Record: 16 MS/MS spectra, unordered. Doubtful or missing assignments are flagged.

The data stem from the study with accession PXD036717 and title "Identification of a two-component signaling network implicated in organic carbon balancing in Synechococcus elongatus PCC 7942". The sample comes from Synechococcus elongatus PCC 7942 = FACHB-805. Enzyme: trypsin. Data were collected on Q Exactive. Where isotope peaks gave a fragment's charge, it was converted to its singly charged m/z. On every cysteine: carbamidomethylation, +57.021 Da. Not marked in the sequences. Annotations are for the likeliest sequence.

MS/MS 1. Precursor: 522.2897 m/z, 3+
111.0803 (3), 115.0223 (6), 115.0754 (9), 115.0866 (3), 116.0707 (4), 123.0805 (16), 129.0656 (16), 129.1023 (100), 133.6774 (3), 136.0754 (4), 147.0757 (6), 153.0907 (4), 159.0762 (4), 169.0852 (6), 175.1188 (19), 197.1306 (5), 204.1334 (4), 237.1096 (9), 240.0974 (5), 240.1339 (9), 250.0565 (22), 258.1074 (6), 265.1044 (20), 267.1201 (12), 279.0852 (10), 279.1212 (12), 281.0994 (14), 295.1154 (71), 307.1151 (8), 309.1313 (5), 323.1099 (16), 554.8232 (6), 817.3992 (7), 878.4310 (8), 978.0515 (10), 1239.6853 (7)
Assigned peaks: no assignments
Suggested sequence: not identified

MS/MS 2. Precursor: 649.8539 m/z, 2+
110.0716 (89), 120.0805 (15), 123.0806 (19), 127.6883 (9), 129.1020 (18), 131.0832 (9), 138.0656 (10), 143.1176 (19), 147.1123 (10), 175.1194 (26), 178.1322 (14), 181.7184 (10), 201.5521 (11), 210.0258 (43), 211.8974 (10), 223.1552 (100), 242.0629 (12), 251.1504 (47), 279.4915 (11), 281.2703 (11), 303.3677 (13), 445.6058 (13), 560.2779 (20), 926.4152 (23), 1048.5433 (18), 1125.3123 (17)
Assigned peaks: y1+ (147.11) | y10+ (1048.54) | b2+ (251.15) | y1-H2O+ (129.10) | a2+ (223.16) | H immonium (110.07) | F immonium (120.08)
Suggested sequence: HIYGAHAAAFLK
Confidence in the match: 0.50

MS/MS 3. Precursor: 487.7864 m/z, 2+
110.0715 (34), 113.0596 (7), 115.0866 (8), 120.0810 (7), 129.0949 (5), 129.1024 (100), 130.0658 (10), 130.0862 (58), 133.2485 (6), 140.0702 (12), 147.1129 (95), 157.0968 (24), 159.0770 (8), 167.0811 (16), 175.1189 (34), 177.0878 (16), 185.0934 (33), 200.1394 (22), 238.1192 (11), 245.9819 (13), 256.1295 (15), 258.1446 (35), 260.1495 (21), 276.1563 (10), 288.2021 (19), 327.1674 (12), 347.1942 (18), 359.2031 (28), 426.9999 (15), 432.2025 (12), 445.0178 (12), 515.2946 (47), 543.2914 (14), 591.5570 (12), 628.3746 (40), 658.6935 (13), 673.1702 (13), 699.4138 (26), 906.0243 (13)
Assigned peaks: y1+ (147.11) | y2+ (276.16) | y3+ (347.19) | b5+ (515.29) | b6+ (628.37) | b7+ (699.41) | y1-H2O+ (129.10) | y1-NH3+ (130.09) | y2-H2O+ (258.14)
Suggested sequence: RLSSAIAEK
Confidence in the match: 0.80

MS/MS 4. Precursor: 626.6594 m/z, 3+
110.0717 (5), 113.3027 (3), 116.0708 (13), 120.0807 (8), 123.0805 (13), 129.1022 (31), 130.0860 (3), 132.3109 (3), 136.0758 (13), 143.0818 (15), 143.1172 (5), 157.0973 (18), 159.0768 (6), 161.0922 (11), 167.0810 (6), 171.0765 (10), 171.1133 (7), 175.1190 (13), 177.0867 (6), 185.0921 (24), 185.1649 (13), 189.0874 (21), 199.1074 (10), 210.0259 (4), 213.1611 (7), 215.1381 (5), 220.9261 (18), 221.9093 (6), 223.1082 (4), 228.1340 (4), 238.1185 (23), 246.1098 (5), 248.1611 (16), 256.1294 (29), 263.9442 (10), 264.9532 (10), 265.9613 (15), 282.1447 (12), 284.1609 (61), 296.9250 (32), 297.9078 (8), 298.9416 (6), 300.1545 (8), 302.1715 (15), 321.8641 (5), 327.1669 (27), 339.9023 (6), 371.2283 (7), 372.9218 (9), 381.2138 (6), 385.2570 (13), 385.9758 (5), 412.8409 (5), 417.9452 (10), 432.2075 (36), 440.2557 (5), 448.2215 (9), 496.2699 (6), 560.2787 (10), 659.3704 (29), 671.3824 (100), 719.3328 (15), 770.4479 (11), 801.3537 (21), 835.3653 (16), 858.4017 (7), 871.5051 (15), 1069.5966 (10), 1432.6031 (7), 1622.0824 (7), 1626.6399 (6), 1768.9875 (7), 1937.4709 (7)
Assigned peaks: no assignments
Suggested sequence: no reliable match

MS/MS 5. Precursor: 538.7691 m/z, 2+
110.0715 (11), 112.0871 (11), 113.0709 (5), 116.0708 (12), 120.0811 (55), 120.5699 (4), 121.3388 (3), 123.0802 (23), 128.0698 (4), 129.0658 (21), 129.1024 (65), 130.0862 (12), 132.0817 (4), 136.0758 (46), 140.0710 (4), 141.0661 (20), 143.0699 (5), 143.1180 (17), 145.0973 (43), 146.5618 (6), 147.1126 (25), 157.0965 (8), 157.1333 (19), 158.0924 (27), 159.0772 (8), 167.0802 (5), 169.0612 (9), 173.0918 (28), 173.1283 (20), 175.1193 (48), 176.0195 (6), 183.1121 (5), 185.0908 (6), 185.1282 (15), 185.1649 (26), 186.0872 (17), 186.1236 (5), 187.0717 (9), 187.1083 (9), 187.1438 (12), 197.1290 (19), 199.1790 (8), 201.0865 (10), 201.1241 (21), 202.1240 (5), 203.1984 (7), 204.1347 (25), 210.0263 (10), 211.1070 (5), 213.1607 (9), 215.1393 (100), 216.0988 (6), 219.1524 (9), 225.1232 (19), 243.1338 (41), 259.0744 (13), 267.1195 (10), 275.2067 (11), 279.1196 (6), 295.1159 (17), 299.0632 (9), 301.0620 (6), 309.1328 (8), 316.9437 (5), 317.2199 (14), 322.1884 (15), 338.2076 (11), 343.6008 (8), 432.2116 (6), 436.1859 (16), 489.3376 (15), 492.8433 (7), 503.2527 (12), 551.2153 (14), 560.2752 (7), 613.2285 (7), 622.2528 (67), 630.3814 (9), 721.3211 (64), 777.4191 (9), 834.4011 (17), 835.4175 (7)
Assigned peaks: y1+ (147.11) | y3+ (436.19) | y4+ (551.22) | y5+ (622.25) | y6+ (721.32) | y7+ (834.40) | b2+ (243.13) | y1-H2O+ (129.10) | y1-NH3+ (130.09) | b2-H2O+ (225.12) | b3-H2O+ (338.21) | a2+ (215.14)
Suggested sequence: ELIVADCEK
Confidence in the match: 0.98
Modifications: only the fixed ones | Matched intensity: 33% | Bond coverage: 6 of 8

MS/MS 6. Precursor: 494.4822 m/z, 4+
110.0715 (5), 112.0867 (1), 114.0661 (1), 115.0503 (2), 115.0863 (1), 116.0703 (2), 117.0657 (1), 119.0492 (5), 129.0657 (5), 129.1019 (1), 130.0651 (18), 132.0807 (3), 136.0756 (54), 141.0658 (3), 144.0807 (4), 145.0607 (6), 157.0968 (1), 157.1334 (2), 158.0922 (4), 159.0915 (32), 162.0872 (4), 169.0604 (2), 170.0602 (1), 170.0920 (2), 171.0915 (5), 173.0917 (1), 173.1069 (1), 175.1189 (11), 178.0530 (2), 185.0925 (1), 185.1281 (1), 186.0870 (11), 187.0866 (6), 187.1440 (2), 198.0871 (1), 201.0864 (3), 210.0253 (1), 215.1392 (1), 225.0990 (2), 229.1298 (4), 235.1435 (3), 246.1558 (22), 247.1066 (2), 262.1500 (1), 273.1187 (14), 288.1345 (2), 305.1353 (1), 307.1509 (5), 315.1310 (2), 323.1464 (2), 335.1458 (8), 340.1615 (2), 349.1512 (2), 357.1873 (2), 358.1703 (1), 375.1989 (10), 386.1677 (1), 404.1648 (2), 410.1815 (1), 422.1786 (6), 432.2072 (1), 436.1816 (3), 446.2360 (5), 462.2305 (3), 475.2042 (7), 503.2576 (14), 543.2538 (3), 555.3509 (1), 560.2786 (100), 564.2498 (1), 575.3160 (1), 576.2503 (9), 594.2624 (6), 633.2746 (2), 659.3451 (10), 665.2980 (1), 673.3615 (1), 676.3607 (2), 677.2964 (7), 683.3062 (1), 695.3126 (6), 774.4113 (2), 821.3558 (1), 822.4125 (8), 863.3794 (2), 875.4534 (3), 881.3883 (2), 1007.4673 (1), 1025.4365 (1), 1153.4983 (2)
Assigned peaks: y1+ (175.12) | y2+ (262.15) | b2+ (115.05) | b4+ (349.15) | b5+ (436.18) | b7++ (340.16) | y1-NH3+ (158.09) | b6-NH3++ (288.13) | R-NH3 immonium (112.09)
Suggested sequence: GGFSSRSLNSFGGCLEGSR
Confidence in the match: 0.40

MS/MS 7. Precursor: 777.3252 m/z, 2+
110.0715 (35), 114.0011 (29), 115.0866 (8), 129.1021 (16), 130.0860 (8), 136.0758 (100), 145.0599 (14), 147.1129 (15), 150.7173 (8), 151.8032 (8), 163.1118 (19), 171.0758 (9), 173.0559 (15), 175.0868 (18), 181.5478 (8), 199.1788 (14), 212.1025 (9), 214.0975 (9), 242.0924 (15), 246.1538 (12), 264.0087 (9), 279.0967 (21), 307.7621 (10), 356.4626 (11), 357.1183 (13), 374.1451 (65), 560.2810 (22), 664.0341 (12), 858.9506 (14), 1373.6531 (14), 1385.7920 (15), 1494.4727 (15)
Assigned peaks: no assignments
Suggested sequence: no peptide assigned

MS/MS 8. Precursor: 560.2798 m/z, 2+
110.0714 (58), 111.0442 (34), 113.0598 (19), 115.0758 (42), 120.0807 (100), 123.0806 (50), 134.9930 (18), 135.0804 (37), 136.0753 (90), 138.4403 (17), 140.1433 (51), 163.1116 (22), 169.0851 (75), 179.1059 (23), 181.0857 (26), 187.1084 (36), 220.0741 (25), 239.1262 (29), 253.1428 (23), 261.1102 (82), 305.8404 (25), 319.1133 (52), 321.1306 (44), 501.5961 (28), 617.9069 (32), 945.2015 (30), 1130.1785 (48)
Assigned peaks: no assignments
Suggested sequence: none found

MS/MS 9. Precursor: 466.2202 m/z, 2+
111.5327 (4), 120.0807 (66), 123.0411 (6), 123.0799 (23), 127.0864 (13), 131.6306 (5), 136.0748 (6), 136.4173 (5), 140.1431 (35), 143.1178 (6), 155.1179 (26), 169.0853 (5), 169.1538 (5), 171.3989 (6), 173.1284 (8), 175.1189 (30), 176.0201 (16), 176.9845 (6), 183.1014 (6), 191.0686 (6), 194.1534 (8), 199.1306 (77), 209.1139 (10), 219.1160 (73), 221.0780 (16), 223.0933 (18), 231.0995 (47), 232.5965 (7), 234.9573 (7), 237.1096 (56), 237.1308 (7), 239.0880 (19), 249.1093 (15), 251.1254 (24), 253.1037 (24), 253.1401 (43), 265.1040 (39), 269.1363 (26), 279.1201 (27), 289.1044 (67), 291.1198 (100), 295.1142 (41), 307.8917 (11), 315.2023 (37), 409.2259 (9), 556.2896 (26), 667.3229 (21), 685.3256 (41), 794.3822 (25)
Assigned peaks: y1+ (175.12) | y3+ (409.23) | y4+ (556.29) | y5+ (685.33) | y5-H2O+ (667.32) | a2+ (219.12) | F immonium (120.08)
Suggested sequence: M[+15.9949]VEFFSR
Confidence in the match: 0.75

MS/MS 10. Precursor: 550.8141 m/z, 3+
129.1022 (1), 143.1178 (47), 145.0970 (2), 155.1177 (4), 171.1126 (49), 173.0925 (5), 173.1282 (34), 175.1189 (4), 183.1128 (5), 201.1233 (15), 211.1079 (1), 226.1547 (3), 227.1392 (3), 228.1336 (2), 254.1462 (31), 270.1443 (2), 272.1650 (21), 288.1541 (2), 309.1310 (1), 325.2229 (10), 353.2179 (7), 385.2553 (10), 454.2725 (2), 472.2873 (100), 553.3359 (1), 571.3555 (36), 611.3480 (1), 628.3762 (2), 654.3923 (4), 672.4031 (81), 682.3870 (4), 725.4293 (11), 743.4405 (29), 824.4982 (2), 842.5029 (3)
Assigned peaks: no assignments
Suggested sequence: no confident match

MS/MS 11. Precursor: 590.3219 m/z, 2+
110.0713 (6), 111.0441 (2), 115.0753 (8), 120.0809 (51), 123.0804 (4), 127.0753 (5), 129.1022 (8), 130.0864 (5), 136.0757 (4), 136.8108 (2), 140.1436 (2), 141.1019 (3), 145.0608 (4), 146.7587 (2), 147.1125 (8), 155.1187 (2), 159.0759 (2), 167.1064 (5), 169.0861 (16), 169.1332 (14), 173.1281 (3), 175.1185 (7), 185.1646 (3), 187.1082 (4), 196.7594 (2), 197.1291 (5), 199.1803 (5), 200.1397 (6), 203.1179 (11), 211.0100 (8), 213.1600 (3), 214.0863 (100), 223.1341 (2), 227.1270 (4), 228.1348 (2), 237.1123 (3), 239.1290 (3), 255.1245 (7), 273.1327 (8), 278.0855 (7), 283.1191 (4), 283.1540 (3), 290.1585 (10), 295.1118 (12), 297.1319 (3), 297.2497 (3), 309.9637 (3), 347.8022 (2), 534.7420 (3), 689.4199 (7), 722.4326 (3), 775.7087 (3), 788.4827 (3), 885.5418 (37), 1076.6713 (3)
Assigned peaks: y1+ (147.11) | y7+ (689.42) | y8+ (788.48) | y9+ (885.54) | b2+ (295.11) | y1-H2O+ (129.10) | y1-NH3+ (130.09) | F immonium (120.08)
Suggested sequence: FM[+15.9949]PVGTLATVK
Confidence in the match: 0.50

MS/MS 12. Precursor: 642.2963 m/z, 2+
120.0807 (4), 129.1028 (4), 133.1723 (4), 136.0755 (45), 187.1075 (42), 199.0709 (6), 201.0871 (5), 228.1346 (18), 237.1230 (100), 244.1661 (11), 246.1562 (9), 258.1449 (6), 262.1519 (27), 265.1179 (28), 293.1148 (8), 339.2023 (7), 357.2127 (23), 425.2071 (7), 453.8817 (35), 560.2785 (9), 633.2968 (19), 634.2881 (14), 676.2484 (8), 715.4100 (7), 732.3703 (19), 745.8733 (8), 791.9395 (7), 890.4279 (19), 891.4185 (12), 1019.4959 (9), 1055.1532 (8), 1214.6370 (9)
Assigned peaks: no assignments
Suggested sequence: no reliable match

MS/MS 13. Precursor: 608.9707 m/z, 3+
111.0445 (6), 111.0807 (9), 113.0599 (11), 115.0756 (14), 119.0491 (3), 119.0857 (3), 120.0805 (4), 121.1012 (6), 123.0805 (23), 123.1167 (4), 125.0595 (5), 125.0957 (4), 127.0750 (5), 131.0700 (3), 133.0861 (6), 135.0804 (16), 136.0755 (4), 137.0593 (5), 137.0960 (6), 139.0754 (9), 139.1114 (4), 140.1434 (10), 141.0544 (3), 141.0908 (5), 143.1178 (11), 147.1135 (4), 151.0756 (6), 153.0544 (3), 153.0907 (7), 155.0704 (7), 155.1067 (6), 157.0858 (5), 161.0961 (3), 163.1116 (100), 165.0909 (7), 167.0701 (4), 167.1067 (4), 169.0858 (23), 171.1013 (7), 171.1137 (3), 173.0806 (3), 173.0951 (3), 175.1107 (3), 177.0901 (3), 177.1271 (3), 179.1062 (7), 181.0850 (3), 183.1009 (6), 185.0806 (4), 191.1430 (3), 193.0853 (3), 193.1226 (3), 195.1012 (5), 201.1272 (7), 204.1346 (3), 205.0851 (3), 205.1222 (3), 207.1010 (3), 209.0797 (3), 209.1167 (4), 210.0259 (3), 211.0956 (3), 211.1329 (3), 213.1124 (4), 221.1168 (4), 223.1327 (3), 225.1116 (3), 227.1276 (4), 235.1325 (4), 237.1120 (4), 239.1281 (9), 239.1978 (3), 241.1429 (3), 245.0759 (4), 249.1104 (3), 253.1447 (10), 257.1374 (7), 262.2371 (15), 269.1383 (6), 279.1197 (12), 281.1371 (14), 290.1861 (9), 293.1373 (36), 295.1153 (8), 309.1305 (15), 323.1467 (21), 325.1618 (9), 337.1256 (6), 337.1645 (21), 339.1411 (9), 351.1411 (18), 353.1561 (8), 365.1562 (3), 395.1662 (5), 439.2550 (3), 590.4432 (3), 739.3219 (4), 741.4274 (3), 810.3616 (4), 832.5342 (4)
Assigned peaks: no assignments
Suggested sequence: not identified

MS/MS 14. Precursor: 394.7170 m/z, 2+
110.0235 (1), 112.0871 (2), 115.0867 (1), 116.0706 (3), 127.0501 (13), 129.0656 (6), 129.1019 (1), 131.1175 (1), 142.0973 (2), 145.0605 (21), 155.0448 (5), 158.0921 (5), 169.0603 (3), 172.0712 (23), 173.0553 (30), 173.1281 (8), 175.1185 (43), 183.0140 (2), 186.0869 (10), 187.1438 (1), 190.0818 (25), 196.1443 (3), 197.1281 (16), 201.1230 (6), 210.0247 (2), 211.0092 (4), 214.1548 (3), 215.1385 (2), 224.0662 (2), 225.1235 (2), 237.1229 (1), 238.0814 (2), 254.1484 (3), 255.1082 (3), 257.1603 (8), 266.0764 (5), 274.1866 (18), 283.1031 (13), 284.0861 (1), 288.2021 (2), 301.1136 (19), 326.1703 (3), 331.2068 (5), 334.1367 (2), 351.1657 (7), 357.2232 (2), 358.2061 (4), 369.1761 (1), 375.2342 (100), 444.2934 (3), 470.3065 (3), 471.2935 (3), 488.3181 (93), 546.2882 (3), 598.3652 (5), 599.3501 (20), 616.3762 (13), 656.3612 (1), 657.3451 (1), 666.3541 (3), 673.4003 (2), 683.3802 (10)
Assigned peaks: no assignments
Suggested sequence: no peptide assigned

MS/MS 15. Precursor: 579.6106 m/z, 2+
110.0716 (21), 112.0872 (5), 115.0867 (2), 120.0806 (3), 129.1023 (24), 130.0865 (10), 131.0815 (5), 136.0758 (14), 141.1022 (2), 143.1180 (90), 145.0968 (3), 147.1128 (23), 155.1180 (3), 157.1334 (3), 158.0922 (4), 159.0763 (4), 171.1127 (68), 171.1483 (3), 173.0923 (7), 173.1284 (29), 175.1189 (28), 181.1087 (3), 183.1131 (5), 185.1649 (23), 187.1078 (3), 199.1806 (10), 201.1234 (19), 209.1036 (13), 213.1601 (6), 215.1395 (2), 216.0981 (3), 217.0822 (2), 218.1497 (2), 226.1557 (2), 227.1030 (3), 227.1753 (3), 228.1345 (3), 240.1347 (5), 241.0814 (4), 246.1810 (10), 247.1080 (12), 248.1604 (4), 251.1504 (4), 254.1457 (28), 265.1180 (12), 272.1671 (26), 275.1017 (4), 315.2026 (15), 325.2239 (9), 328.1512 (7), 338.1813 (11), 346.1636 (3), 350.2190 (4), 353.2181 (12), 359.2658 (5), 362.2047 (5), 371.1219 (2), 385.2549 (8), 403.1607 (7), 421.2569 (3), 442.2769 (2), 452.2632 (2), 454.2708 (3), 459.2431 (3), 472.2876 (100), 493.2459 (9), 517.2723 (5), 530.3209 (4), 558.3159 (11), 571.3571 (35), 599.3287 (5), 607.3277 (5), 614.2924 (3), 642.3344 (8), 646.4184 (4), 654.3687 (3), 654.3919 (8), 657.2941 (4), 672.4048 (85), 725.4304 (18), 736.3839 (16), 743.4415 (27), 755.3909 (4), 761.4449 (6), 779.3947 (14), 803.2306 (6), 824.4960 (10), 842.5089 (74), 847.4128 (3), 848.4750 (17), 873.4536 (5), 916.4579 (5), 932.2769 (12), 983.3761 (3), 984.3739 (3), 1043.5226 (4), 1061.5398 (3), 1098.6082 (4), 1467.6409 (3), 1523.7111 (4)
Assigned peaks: no assignments
Suggested sequence: no reliable match

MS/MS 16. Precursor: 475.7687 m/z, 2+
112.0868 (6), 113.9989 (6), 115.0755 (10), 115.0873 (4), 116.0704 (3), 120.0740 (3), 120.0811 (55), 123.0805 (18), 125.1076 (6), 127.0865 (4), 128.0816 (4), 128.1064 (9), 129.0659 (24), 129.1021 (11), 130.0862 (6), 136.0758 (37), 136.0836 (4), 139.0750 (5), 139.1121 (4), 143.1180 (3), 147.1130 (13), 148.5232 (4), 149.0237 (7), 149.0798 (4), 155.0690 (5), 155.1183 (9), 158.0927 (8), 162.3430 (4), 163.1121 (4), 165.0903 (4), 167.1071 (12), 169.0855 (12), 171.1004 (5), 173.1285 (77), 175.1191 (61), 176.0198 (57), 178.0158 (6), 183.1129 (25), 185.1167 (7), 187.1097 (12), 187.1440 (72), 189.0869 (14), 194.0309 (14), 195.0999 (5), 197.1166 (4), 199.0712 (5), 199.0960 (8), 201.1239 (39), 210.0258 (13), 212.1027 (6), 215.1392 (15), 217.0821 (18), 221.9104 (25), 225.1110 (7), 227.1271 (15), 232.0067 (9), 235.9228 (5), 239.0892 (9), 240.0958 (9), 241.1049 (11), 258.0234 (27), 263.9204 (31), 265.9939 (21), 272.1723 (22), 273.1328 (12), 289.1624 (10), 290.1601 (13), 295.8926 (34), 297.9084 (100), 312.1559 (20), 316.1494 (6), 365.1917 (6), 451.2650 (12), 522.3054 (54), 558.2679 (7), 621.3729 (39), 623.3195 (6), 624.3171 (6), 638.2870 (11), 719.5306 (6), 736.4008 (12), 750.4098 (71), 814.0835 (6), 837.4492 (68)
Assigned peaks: y1+ (175.12) | y3+ (451.27) | y4+ (522.31) | y5+ (621.37) | y6+ (750.41) | y7+ (837.45) | b2+ (201.12) | y1-NH3+ (158.09) | b2-H2O+ (183.11) | b3-H2O+ (312.16) | a2+ (173.13) | int SEV (316.15) | R-NH3 immonium (112.09) | Y immonium (136.08)
Suggested sequence: LSEVAYIR
Confidence in the match: 0.98
Modifications: none | Matched intensity: 36% | Bond coverage: 6 of 7